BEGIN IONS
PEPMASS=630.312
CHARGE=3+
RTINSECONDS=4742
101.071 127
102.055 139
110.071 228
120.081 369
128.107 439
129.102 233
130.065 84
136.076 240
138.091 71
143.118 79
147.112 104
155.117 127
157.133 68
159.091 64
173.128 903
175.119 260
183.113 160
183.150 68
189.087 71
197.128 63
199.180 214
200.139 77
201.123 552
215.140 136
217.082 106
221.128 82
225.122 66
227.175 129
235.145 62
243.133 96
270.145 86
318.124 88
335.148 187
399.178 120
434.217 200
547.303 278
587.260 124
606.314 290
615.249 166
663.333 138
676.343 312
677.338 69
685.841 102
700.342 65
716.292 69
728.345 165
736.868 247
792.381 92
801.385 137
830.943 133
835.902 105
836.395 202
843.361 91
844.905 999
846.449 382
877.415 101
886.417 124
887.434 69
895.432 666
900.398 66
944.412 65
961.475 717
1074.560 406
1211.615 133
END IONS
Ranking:
* VTSEFNHIN[+0.9840]GLELVC[+57.0215]R	confident
Theoretical neutral mass: 1887.9149 Da
Matched intensity: 71%
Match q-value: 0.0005
Organism: Marchantia polymorpha
Order taken from the database: G10-L11
Peak labels:
844.905 → y(14) 2+
173.128 → a(2)
961.475 → y(8)
895.432 → y(15) 2+
201.123 → b(2)
1074.560 → y(9)
846.449 → y(7)
120.081 → imm F
676.343 → y(5)
606.314 → y(10) 2+
547.303 → y(4)
175.119 → y(1)
736.868 → y(12) 2+
110.071 → imm H
836.395 → y(14)-NH3 2+
434.217 → y(3)
335.148 → y(2)
183.113 → b(2)-H2O
102.055 → imm E
663.333 → y(11) 2+
801.385 → y(13) 2+
215.140 → internal-LE-CO
1211.615 → y(10)
886.417 → y(15)-H2O 2+
399.178 → b(7)-H2O 2+
217.082 → internal-SE
835.902 → y(14)-H2O 2+
243.133 → internal-LE
792.381 → y(13)-H2O 2+
318.124 → y(2)-NH3
270.145 → b(3)-H2O
189.087 → internal-TS
225.122 → internal-LE-H2O

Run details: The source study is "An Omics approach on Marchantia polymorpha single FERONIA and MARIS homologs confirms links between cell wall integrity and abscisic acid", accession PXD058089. Sampled organism(s): Marchantia polymorpha. The proteins had been digested by trypsin. The peptide ions were fragmented by HCD; the mass spectrometer was Q Exactive Plus.